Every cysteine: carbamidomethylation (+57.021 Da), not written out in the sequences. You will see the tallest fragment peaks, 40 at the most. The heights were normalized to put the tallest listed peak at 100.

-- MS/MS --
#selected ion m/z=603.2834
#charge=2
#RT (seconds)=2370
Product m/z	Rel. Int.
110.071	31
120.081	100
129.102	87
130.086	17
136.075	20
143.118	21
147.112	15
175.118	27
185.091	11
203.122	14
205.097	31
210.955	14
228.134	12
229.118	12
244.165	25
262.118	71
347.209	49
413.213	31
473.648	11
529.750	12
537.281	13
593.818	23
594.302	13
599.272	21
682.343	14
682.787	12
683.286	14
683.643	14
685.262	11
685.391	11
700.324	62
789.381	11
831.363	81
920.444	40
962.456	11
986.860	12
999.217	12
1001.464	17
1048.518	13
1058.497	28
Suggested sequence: FGGLMTADHEK
Chance of being right: 99%
Formula: C52H80N14O17S
Monoisotopic mass: 1204.5547 Da
Precursor error: -2.0 ppm
Intensity explained: 59%
Cleavages seen: 8 of 10
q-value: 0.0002
Observed mass: 1204.552 Da
Stretches of unproven order: A7-D8, H9-E10
Explained peaks:
  110.071 H immonium
  120.081 F immonium
  129.102 y1-H2O
  130.086 y1-NH3
  147.112 y1
  205.097 b2
  228.134 GGL internal
  262.118 b3
  413.213 y3
  529.750 y10²⁺
  599.272 y5
  700.324 y6
  831.363 y7
  1001.464 y9
  1058.497 y10

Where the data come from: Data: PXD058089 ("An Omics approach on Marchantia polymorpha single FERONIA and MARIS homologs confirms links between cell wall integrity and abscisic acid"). In terms of species, the sample is from Marchantia polymorpha. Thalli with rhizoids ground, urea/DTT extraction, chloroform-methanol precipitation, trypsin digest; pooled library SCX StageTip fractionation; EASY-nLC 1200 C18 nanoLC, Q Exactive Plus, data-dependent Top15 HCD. Recorded for this sample: run type: fraction series; material: thallus with rhizoids; pooled conditions: Tak-1, Tak-2, Mpfer-1, Mpmri-1; extract: strong cation exchange fractionation; fraction: SCX fraction 8. Protease for the digest: trypsin. The instrument was Q Exactive Plus, and the fragmentation method was HCD.